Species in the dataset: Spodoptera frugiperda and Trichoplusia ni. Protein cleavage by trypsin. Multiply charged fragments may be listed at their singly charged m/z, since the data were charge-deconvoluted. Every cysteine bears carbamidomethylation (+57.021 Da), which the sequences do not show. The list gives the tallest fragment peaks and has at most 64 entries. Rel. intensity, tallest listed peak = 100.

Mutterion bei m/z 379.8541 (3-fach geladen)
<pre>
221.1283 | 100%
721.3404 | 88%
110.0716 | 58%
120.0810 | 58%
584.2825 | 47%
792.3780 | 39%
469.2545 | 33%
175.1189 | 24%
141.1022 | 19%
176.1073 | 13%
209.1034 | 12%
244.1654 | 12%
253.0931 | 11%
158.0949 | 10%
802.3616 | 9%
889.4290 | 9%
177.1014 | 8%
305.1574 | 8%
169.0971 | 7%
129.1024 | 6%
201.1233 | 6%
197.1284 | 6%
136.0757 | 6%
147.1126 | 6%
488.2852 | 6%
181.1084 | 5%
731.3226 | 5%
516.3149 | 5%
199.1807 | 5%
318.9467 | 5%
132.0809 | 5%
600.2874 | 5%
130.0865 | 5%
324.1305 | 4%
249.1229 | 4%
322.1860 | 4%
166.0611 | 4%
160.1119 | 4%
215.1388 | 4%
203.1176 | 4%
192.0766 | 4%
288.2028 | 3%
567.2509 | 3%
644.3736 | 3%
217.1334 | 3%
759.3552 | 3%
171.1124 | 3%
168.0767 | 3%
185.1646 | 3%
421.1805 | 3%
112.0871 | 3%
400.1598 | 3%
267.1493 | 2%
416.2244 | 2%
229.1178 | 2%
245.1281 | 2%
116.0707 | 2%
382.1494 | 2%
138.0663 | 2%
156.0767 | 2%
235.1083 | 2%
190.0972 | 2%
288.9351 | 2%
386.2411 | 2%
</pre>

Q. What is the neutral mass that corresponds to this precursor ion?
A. In daltons, 1136.540, from (m/z − 1.00728) × 3.

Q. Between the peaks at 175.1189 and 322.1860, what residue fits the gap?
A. Spacing 147.0671 -> phenylalanine (F), residue mass 147.0684.

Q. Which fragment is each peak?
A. H immonium (110.0716), R-NH3 immonium (112.0871), F immonium (120.0810), int(PA-CO) (141.1022), y1-NH3 (158.0949), int(PA) (169.0971), y1 (175.1189), int(AH-CO) (181.1084), int(AH) (209.1034), int(FP-CO) (217.1334), a2 (221.1283), int(FP) (245.1281), b2 (249.1229), int(HD) (253.0931), y2-NH3 (305.1574), y2 (322.1860), int(AHD) (324.1305), int(HDF) (400.1598), int(PAHD) (421.1805), y3 (469.2545), y4-NH3 (567.2509), y4 (584.2825), y5 (721.3404), y6 (792.3780), y7 (889.4290)

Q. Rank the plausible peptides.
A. TFPAHDFFR (0.99)